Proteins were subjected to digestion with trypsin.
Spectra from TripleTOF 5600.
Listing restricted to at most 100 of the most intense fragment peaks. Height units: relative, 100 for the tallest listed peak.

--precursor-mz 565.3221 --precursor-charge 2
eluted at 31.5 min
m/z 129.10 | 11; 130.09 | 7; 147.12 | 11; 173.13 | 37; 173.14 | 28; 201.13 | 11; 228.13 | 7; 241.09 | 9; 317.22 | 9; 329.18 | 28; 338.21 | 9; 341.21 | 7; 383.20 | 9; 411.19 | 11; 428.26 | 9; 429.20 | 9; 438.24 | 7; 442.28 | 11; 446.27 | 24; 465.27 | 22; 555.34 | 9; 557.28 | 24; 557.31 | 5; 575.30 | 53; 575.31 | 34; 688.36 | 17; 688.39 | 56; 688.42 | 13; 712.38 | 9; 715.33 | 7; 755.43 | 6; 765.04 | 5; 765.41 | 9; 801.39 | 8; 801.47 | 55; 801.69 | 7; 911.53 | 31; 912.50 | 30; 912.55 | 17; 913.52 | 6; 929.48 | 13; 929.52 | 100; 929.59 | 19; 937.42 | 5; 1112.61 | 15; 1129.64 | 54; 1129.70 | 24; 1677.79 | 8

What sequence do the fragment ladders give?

Precursor neutral mass is 1128.630 Da (m/z 565.3221, charge state 2+).

We read the y series from the C-terminus, starting from water plus a proton (19.018):
y1 147.12: +128.10 = K
y3 317.22: +170.10 = a mass that would fit A + V, or G + L/I
y4 446.27: +129.05 = E
y5 575.30: +129.03 = E
y6 688.39: +113.09 = L/I
y7 801.47: +113.08 = L/I
y8 929.52: +128.05 = Q
Delta (MH+ - last y): 200.12 = a mass that would fit L/I + S, or T + V

b series (read from the N-terminus; start 1.007, a proton):
b ion 329.18: +328.17 = a gap (residues unknown)
b ion 555.34: +226.16 = possibly L/I + L/I

These singly charged ions give only part of the sequence: <gap 200.12>QLLEE<gap 170.10>K. Read L as L or I.

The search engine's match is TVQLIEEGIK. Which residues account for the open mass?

- TV: calculated 200.116, observed 200.12
- GI: calculated 170.106, observed 170.10
Total: 1128.639 Da calculated, 1128.630 Da from the precursor.

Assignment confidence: firm, 99%
Fragment annotation: y1-H2O = 129.10, y1 = 147.12, a2 = 173.13, y3 = 317.22, b3 = 329.18, y4 = 446.27, y8^2+ = 465.27, b5 = 555.34, y5-H2O = 557.28, y5 = 575.30, y6 = 688.39, y7 = 801.47, y8-H2O = 911.53, y8-NH3 = 912.50, y8 = 929.52, precursor = 1129.64